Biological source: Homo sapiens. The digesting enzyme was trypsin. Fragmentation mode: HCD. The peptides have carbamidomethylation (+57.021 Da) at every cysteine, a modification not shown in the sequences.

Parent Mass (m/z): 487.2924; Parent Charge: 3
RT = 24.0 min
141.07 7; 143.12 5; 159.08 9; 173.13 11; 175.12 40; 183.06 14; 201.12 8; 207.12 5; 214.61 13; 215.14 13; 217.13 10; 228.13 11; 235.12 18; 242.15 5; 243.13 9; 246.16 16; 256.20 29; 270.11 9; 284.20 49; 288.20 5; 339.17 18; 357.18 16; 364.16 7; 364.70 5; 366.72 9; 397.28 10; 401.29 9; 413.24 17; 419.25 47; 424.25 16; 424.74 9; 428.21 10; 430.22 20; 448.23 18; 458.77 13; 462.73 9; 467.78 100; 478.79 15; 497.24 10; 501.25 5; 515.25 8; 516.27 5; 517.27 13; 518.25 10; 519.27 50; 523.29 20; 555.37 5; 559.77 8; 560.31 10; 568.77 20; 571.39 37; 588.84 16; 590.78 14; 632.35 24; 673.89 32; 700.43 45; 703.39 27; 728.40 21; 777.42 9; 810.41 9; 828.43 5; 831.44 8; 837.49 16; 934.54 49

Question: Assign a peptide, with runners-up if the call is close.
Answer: (ac)-LKLEPHEGLLLR 0.95

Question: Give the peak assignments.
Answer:
* 175.12 = y1
* 288.20 = y2
* 401.29 = y3
* 571.39 = y5
* 700.43 = y6
* 837.49 = y7
* 419.25 = y7²⁺
* 934.54 = y8
* 467.78 = y8²⁺
* 588.84 = y10²⁺
* 284.20 = b2
* 397.28 = b3
* 458.77 = y8-H2O²⁺
* 523.29 = y9-H2O²⁺
* 256.20 = a2
* 215.14 = internal LE-CO
* 243.13 = internal LE
* 364.16 = internal EPH
* 413.24 = internal EGLL